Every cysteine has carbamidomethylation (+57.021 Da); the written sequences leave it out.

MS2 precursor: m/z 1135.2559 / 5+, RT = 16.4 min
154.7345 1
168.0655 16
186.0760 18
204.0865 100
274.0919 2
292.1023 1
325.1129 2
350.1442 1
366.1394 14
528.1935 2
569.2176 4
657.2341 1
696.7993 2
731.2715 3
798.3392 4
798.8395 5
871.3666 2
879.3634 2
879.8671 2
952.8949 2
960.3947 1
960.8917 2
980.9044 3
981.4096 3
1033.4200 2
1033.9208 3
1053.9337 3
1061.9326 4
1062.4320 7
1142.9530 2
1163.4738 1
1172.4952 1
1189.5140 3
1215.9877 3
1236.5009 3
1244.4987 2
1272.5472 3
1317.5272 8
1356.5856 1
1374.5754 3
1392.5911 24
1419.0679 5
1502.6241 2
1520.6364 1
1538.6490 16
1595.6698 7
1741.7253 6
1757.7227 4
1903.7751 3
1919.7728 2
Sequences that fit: none found
Neutral mass: 5671.243 Da

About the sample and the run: Enzyme used for proteolysis: trypsin. Fragmentation: HCD.